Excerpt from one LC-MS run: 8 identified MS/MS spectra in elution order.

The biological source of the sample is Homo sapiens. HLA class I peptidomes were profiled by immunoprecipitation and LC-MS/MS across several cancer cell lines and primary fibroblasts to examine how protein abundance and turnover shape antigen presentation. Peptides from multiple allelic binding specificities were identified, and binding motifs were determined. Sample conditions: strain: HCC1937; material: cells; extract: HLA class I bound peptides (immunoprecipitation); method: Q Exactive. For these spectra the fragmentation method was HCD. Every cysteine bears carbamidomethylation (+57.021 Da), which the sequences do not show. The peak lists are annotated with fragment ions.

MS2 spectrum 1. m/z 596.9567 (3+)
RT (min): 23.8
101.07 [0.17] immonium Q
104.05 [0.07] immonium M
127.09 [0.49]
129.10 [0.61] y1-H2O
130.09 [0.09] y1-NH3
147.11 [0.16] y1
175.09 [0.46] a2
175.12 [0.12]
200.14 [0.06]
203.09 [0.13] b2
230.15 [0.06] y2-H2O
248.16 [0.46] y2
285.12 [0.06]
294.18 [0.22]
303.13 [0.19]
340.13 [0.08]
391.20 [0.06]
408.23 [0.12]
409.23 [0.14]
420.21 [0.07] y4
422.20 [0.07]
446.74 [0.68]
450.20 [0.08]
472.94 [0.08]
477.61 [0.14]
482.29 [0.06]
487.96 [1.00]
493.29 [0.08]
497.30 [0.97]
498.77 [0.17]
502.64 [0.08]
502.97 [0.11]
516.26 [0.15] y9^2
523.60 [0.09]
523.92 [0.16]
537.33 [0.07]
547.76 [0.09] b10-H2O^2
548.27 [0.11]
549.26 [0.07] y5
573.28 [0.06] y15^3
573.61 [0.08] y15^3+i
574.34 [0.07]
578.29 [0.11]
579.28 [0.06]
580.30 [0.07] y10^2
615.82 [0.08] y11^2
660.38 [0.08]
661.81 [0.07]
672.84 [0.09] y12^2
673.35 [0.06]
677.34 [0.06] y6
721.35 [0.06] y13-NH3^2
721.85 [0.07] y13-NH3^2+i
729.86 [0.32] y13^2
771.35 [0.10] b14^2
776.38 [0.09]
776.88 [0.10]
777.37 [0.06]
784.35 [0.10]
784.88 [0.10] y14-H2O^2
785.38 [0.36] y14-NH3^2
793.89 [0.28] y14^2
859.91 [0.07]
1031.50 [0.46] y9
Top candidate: AMQNNAKPEQKEGDTK
Est. probability: 0.99
Formula: C72H121N23O28S
Observed mass: 1787.848 Da
Order not shown by the fragments: P8-Q10, G13-D14

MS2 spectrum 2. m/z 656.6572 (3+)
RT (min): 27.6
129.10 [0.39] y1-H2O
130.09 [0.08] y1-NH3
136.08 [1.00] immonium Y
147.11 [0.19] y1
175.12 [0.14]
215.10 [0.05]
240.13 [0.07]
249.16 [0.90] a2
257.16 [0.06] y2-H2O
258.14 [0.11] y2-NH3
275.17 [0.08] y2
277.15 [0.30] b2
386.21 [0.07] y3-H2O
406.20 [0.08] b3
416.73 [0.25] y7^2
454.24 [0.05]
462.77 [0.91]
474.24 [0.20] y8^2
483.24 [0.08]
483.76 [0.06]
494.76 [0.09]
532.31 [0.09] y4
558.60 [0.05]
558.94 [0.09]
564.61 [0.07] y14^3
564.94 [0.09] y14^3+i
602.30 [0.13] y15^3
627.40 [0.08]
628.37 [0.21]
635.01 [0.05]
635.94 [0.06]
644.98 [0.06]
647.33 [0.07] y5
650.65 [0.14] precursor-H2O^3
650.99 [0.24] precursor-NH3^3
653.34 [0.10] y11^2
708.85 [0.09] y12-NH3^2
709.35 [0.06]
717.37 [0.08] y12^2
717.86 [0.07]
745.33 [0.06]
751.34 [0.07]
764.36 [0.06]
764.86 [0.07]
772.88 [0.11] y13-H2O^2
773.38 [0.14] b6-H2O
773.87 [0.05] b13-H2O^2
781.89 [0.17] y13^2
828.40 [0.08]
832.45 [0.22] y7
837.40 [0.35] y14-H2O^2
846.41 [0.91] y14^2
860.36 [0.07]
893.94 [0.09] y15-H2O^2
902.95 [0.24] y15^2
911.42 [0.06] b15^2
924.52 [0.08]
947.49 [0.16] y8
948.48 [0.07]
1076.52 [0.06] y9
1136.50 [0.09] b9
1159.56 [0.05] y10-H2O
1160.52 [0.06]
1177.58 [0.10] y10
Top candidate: YLEEQKTEN[Deamidated]GKDKEQK
Est. probability: 0.99
Formula: C83H134N22O33
Observed mass: 1966.950 Da
Order not shown by the fragments: G10-K11, K13-E14

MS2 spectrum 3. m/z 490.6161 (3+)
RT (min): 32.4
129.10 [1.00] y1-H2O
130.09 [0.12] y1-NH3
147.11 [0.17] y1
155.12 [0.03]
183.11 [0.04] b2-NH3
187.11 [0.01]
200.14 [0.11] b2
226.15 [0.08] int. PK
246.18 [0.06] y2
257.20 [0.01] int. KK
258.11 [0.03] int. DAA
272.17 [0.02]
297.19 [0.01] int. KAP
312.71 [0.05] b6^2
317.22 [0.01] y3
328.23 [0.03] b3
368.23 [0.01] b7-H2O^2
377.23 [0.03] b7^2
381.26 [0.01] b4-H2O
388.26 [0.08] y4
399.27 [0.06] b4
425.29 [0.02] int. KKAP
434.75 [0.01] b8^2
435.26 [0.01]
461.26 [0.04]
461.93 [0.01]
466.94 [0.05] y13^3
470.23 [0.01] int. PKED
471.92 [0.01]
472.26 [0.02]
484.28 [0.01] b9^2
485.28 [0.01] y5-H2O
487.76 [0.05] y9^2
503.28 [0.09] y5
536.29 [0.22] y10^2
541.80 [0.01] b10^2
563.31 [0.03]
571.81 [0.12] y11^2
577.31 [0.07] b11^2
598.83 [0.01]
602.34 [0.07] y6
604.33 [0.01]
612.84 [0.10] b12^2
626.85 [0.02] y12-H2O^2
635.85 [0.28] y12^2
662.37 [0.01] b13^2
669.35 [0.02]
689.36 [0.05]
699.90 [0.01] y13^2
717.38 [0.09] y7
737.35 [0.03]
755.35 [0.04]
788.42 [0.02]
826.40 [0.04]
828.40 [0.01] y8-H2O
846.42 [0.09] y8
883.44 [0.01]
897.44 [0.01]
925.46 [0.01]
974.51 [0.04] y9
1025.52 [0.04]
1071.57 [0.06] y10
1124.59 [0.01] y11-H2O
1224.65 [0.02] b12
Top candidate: AKKAPKEDVDAAVK
Est. probability: 0.99
Formula: C64H112N18O21
Observed mass: 1468.826 Da
Order not shown by the fragments: none

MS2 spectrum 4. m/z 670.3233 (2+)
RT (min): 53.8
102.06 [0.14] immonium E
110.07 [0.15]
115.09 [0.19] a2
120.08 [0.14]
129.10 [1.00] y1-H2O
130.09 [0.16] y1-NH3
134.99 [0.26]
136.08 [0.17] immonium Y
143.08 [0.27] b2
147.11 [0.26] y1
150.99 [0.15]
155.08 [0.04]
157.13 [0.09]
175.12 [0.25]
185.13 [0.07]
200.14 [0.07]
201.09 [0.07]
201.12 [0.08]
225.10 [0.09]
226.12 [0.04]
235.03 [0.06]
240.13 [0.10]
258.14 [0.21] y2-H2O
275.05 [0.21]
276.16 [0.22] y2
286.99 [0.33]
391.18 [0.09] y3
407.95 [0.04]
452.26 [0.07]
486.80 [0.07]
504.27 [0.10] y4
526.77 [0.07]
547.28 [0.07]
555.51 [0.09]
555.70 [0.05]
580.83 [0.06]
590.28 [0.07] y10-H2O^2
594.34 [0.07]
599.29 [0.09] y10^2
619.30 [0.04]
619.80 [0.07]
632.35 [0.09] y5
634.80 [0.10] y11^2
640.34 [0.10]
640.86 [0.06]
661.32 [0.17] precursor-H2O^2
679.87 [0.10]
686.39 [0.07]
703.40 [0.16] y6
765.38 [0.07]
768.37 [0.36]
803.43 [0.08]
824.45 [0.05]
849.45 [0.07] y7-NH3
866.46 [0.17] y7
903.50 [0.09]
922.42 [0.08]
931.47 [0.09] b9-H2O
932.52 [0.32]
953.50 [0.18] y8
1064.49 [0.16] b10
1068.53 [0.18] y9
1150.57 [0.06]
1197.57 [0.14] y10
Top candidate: AAEDSYAKIDEK
Est. probability: 0.99
Formula: C57H90N14O23
Observed mass: 1338.632 Da
Order not shown by the fragments: none

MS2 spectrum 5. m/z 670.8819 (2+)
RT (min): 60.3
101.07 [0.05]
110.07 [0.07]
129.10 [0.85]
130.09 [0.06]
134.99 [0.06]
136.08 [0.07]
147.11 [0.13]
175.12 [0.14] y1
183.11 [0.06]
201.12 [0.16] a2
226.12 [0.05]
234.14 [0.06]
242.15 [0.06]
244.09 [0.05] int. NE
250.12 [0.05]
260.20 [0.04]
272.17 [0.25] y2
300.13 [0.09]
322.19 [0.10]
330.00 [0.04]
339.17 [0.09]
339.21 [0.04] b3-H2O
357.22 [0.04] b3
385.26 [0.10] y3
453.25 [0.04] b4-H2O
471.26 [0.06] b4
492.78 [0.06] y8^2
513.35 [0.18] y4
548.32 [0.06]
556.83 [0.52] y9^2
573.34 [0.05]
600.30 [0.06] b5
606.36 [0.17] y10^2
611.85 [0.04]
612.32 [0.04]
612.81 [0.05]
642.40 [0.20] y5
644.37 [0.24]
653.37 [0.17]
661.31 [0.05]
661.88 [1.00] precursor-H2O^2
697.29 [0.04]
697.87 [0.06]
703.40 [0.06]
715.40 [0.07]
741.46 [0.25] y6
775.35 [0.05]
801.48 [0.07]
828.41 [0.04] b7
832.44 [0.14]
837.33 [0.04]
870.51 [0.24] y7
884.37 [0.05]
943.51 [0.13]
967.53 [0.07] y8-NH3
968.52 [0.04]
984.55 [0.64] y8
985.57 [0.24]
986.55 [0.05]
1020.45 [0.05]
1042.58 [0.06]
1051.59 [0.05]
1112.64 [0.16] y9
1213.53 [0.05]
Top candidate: EVKNEVEKLPR
Est. probability: 0.99
Formula: C58H101N17O19
Observed mass: 1339.749 Da
Order not shown by the fragments: none

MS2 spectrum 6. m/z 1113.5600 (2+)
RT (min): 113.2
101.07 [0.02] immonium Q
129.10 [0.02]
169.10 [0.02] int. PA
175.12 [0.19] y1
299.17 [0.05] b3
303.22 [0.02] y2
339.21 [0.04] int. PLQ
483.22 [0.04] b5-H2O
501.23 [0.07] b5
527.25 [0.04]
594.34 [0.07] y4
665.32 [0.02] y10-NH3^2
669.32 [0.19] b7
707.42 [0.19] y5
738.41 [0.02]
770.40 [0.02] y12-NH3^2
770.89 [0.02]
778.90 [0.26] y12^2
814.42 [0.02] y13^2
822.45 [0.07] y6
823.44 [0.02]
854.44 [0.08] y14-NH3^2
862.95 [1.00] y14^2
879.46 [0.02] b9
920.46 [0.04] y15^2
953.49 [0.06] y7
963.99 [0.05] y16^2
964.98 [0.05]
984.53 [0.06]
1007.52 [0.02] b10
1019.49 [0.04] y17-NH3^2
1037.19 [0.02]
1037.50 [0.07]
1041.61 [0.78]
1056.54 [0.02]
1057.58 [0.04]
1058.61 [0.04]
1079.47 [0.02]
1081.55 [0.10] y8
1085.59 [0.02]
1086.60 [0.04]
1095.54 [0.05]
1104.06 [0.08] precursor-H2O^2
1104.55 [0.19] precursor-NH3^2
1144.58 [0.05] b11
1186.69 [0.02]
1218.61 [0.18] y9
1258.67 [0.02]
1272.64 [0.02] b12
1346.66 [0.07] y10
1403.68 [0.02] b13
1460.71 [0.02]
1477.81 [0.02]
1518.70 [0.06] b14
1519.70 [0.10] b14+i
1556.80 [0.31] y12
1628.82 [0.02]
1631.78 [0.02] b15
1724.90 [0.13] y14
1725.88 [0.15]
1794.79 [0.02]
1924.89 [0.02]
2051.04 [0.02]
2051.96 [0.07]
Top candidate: LGQSDPAPLQHQMDIYQKR at M+1
Est. probability: 0.90
Formula: C96H153N29O30S
Observed mass: 2225.105 Da (M+1 peak)
Order not shown by the fragments: L1-Q3, P8-L9, Y16-Q17

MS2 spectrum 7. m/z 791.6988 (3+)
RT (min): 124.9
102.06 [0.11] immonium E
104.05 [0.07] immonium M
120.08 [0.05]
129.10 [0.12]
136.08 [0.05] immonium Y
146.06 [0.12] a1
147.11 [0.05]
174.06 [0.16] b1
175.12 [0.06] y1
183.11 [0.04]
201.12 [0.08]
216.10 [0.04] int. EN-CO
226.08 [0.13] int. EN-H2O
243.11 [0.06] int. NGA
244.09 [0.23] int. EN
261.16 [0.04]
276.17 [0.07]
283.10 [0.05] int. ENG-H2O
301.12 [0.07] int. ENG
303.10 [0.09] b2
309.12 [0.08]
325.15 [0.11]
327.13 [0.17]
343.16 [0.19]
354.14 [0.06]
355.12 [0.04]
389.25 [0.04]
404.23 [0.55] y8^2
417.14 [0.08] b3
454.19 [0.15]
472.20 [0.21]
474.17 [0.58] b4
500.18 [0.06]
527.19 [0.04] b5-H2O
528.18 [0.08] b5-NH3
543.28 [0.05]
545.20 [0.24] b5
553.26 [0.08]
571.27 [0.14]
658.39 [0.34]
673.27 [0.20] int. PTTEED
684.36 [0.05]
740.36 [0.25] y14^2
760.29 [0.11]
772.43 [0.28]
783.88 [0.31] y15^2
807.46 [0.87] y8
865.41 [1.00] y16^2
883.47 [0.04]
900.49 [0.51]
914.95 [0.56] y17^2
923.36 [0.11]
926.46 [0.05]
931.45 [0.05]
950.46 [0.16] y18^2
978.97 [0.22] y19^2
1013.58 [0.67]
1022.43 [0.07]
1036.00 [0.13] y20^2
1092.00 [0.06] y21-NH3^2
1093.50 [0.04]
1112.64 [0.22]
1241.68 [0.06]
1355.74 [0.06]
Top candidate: [Acetyl]-MENGAVYSPTTEEDPGPARGPR
Est. probability: 0.90
Formula: C99H153N29O37S
Observed mass: 2372.075 Da
Order not shown by the fragments: P9-D14, P15-P21

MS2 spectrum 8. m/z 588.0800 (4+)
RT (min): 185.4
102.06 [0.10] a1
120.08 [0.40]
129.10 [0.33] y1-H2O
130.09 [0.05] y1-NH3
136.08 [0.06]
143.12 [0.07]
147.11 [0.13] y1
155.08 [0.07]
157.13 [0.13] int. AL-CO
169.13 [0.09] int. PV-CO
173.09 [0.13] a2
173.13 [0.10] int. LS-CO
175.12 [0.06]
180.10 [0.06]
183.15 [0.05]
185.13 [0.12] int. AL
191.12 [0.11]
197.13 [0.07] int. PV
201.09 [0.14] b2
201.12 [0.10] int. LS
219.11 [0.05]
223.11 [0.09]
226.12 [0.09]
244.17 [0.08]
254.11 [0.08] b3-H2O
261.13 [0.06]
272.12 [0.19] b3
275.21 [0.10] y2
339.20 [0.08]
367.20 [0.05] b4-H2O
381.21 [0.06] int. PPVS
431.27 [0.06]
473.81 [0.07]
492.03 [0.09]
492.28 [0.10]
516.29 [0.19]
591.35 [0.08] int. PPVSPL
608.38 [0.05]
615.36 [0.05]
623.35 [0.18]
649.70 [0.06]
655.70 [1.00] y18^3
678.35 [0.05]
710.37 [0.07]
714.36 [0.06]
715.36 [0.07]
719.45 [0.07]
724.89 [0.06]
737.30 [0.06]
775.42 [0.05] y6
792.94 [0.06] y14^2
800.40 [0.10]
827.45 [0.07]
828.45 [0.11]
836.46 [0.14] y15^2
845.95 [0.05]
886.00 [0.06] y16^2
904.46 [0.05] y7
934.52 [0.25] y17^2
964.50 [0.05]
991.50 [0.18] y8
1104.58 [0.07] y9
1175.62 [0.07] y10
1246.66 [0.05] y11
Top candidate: EAALPPVSPLKAALSEEELEKK
Est. probability: 0.99
Formula: C105H177N25O35
Observed mass: 2348.291 Da
Order not shown by the fragments: E1-A2, P9-K11, E17-E20